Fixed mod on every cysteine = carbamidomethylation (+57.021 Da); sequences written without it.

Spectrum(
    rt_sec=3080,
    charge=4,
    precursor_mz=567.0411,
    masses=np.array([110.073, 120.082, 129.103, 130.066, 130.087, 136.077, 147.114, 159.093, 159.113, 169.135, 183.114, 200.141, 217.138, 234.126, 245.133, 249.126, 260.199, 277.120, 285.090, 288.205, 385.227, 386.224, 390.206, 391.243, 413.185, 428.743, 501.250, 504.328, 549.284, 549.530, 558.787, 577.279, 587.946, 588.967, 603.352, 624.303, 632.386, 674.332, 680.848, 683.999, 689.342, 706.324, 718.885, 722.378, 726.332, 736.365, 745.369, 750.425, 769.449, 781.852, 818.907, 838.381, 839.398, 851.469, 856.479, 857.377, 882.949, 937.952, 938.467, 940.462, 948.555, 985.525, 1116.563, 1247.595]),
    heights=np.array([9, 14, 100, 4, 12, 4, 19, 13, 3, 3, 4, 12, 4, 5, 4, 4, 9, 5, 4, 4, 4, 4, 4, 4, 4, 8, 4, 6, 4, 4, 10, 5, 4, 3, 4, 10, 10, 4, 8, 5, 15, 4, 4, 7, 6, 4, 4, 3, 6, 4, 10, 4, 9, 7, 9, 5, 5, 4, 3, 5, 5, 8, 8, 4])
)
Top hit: AKWDKFELMMESHQLMIK (0.99)
Modifications: none
Formula: C102H161N25O27S3
Error: +8.7 ppm
Share of listed intensity explained: 79%
From protein: Cytoplasmic dynein 2 heavy chain 1 (DYNC2H1, Q8NCM8)
Observed mass: 2264.135 Da
Order not fixed by the main ion series: none
Fragment matches:
y1-H2O	129.10
y1	147.11
y16+++	689.34
imm. F	120.08
imm. W	159.09
y1-NH3	130.09
b2	200.14
y9++	558.79
y10++	624.30
y5	632.39
y13++	818.91
y7	856.48
y2	260.20
imm. H	110.07
y7++	428.74
y11++	680.85
y9	1116.56
y8	985.53
y6	769.45
y4	504.33
y14++	882.95
int FE	277.12
y15++	940.46
int WDKF	577.28
b14+++	587.95
y12++	745.37
int LM-CO	217.14
b15++	937.95
int FE-CO	249.13
y6++	385.23
y17++++ M+1	549.53
b3	386.22
b4	501.25
y12-H2O++	736.37
y3	391.24
y17++++	549.28
b2-NH3	183.11
int FEL	390.21
y10	1247.60
int LM	245.13
y14+++	588.97

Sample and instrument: Origin (species): Homo sapiens. enzyme=trypsin. Note that fragmentation was by HCD.